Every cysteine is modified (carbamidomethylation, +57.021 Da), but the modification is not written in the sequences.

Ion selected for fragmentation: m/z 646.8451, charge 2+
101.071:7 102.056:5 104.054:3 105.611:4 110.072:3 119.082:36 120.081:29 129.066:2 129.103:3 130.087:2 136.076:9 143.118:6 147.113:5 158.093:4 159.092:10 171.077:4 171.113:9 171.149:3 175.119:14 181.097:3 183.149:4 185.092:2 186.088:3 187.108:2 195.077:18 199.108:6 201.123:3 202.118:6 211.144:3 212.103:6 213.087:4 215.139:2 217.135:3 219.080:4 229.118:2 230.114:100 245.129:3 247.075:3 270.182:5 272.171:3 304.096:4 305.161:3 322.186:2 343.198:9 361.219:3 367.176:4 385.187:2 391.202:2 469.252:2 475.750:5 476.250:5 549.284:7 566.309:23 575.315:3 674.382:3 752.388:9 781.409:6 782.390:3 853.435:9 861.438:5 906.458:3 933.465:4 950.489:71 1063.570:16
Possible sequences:
  TQLPTWPFFR [0.99]
Theoretical neutral mass: 1291.6713 Da | Precursor mass error: +3.3 ppm | Share of listed intensity explained: 70% | Order not shown by the fragments: T1-Q2
Marked peaks:
y1 175.119
y2 322.186
y3 469.252
y4 566.309
y5 752.388
y6 853.435
y7 950.489
y7(2+) 475.750
y8 1063.570
b2 230.114
b3 343.198
y1-NH3 158.093
y2-NH3 305.161
y4-NH3 549.284
y7-NH3 933.465
b2-H2O 212.103
b2-NH3 213.087
a2 202.118
internal-PT-CO 171.113
internal-PT-H2O 181.097
internal-LP-CO 183.149
internal-PT 199.108
internal-LP 211.144
internal-PF-CO 217.135
internal-PF 245.129
internal-PTW-H2O 367.176
internal-PTW 385.187
imm. Q 101.071
imm. F 120.081
imm. W 159.092
y7(2+) iso1 476.250

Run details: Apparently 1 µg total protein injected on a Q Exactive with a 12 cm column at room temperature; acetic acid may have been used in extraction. The peptides result from digestion with trypsin. Peptides were fragmented with HCD.